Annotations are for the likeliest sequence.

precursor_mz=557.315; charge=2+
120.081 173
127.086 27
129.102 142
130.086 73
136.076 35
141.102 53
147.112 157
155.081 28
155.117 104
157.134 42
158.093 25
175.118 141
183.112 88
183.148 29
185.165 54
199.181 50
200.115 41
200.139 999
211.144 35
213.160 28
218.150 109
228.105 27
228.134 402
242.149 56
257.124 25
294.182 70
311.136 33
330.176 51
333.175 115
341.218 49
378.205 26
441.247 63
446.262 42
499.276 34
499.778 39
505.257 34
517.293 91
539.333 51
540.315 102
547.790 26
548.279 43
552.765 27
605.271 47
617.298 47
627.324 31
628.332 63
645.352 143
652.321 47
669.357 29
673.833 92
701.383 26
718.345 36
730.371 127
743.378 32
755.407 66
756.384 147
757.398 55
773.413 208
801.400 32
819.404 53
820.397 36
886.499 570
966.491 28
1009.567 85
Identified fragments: y1 +K (147.112); y2 +A (218.150); y3 +D (333.175); y4 +I (446.262); y5 +A (517.293); y6 +Q (645.352); y7 +Q (773.413); y8 +I (886.499); b2 +NI (228.134); b3 +I (341.218); y1-H2O (129.102); y1-NH3 (130.086); y6-NH3 (628.332); y7-H2O (755.407); y7-NH3 (756.384); y7-H2O++ (378.205); a2 (200.139); internal-IQ (242.149); internal-QQ (257.124); internal-IQQA (441.247)
Candidate: NIIQQAIDAK (99%)
Mods: none
Theoretical neutral mass: 1112.6190 Da
Share of listed intensity explained: 61%
Bonds covered: 8 of 9
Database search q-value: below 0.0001
Precursor neutral mass: 1112.615 Da
Residues whose order the peaks leave open: N1-I2

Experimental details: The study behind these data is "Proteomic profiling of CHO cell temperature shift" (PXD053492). Sample: Cricetulus griseus. The digest was prepared with trypsin. The instrument was Orbitrap Eclipse, and the fragmentation method was HCD.